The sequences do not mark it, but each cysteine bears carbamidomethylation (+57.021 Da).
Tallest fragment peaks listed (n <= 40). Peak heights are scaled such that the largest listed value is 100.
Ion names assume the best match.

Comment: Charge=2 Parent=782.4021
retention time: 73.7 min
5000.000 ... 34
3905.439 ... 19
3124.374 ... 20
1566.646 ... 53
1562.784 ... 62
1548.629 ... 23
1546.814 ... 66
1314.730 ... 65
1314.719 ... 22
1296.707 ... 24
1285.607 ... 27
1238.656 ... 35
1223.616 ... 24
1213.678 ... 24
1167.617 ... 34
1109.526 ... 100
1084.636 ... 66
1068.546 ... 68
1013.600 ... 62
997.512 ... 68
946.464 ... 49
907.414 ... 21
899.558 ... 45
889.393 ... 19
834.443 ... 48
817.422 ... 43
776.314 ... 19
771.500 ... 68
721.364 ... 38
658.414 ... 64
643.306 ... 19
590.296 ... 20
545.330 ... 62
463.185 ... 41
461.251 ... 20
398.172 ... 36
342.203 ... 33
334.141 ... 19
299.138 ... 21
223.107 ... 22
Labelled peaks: 461.25 [y3], 590.30 [y4], 817.42 [y6], 946.46 [y7], 1109.53 [y8], 342.20 [b3]
Putative peptide: LDILYENIEWQK
Confidence in the match: strong
Theoretical neutral mass: 1562.7981 Da | Error: -5.4 ppm | Share of listed intensity explained: 17% | Bond coverage: 6 of 11 | Neutral mass: 1562.790 Da | Order not fixed by the main ion series: L1-I3, N7-I8, W10-K12

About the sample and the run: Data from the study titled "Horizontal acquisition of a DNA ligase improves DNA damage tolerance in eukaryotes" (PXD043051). Organism of origin: Adineta vaga. Experimental condition: material: whole animal soluble protein extract. The proteins had been digested by trypsin. MS used: timsTOF Pro.